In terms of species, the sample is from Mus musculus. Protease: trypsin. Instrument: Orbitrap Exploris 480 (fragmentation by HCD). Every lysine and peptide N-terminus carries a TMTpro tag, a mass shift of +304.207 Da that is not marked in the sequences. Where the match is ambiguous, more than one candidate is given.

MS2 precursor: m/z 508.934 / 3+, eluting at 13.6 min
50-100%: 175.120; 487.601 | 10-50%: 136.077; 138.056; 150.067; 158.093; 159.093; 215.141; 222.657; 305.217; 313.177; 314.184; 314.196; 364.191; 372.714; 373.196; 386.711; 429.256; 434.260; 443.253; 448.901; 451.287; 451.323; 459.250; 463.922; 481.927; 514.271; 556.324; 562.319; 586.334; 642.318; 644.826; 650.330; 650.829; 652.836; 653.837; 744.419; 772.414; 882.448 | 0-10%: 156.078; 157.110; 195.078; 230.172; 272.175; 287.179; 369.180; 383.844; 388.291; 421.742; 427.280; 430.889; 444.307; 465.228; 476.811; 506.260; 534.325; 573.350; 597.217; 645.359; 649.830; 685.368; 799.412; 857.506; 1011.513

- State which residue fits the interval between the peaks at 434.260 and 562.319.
  The separation is 128.059, consistent with glutamine (Q) at residue mass 128.059.

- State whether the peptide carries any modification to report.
  Yes: oxidation on M3.

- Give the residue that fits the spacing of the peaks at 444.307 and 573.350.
  The gap comes to 129.043. The residue that fits is glutamate (E), residue mass 129.043.

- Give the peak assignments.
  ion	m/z
prec-CH4SO^3+	487.601
y1	175.120
b1	434.260
b2	562.319
y3^2+	222.657
intact tag	305.217
y4-NH3	556.324
y2-NH3	314.196
y1-NH3	158.093
y3-NH3	427.280
y6-NH3	799.412
y1-H2O	157.110
y3	444.307
b3-CH4SO	645.359
y5-NH3	685.368
a2	534.325
y4^2+	287.179
y4	573.350

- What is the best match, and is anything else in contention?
  EQM(ox)NEELRR, probability 99%

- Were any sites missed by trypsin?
  The chain stayed uncut after R8, which makes 1.

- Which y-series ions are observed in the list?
  y1, y3 and y4.